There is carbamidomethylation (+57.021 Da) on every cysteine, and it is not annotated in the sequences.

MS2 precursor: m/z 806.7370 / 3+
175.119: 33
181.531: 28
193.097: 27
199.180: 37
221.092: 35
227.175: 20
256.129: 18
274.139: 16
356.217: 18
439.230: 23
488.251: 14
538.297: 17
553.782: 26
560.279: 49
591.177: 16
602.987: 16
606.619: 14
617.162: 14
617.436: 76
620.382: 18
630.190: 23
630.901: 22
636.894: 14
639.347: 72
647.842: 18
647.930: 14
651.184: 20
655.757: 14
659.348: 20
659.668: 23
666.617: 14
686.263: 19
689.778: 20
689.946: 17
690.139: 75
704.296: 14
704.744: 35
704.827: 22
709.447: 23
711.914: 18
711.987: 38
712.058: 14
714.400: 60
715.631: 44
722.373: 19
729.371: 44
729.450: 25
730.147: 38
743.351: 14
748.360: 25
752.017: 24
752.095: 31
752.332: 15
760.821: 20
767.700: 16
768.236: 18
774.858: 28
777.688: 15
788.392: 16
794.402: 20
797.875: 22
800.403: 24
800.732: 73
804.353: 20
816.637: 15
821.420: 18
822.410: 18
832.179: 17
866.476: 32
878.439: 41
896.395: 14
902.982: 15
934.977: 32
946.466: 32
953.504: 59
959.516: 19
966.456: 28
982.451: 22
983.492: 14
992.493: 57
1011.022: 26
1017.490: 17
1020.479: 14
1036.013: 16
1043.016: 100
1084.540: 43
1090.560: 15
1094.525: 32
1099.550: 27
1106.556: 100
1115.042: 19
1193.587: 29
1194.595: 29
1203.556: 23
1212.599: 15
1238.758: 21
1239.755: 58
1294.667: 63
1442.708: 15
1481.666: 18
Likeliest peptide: GYLTDLNSM(+15.99)IPTHGGDINDIKK
Reliability: 0.90
Modifications: oxidation on M9; Molecular formula: C104H168N28O36S; Monoisotopic mass: 2417.1897 Da; Error: -0.2 ppm; Explained intensity: 21%; Bonds covered: 8 of 21; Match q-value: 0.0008; Protein's organism: Homo sapiens; Precursor neutral mass: 2417.189 Da; Order taken from the database: G1-Y2, S8-I10, P11-H13, G14-K22
Peaks accounted for: 193.097 is a(2)+, 221.092 is b(2)+, 647.842 is y(12)++, 800.732 is parent-H2O+++, 821.420 is y(15)++, 878.439 is y(16)++, 902.982 is y(17)-CH4SO++, 934.977 is y(17)++, 959.516 is y(9)+, 983.492 is y(18)-H2O++, 992.493 is y(18)++, 1011.022 is y(19)-CH4SO++, 1043.016 is y(19)++, 1090.560 is y(20)-H2O++, 1099.550 is y(20)++, 1294.667 is y(12)+
Probably mixed in: LIEAEDNM(+15.99)NCQMSNITVTYR/3 at m/z 806.69, with 175.119 is y(1)+, 227.175 is b(2)+, 356.217 is b(3)+, 439.230 is y(3)+, 538.297 is y(4)+, 639.347 is y(5)+, 866.476 is y(7)+, 953.504 is y(8)+, 1084.540 is y(9)+, 1212.599 is y(10)+

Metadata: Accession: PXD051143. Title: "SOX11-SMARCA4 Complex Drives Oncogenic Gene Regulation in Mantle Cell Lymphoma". Sample species: Homo sapiens. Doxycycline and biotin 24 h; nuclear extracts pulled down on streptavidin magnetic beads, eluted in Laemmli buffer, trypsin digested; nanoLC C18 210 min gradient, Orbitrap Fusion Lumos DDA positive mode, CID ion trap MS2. The sample: strain: JVM2; material: nuclear protein extract; genotype: BioID2-SOX11 fusion; treatment: doxycycline 0.1 ug/mL and biotin 50 uM; time: 24 h; extract: streptavidin pull-down of biotinylated proteins. Proteolysis was carried out with trypsin. Instrument: Orbitrap Fusion Lumos (fragmentation by HCD).